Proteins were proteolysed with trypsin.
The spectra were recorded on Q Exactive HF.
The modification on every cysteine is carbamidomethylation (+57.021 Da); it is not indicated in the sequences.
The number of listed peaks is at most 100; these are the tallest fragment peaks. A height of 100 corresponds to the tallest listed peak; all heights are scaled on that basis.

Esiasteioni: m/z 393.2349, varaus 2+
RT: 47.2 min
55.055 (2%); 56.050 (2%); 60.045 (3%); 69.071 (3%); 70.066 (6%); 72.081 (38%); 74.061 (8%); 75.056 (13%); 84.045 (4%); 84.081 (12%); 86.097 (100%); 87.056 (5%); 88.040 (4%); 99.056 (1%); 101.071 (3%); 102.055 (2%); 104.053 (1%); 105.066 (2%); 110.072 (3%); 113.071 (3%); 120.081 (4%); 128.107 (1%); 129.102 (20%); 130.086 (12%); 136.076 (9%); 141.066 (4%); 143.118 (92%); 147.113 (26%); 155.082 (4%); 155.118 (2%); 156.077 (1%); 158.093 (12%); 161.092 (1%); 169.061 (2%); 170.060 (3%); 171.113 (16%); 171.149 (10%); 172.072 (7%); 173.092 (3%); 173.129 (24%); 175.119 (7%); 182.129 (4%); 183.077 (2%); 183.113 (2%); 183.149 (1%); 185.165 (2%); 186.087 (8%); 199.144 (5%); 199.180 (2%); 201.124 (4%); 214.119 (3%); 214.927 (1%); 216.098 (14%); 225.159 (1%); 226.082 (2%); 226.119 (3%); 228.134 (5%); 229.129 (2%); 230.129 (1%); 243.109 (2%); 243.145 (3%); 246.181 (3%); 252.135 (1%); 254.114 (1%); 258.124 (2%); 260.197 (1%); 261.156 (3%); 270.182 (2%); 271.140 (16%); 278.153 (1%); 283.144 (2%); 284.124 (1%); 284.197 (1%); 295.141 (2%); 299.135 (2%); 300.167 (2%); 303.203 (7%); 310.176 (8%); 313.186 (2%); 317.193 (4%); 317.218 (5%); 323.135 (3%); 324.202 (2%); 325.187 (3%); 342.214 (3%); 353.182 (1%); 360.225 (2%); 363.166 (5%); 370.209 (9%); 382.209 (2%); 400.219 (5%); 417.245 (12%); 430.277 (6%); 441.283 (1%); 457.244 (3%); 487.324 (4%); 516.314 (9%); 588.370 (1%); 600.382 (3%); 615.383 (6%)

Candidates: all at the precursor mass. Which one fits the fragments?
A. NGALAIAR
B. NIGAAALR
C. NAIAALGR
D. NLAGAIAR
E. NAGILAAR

The answer is E. Matched fragment ions of the b and y series: 4 for A, 3 for B, 4 for C, 3 for D and 6 for E.

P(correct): 0.99
Fragment matches: 175.119 [y1 +R], 317.193 [y3 +AA], 430.277 [y4 +L], 600.382 [y6 +GI], 186.087 [b2 +NA], 243.109 [b3 +G], 229.129 [y2-NH3], 300.167 [y3-NH3], 169.061 [b2-NH3], 226.082 [b3-NH3], 87.056 [a1], 158.093 [a2], 284.197 [internal-GIL], 86.097 [imm(L/I)]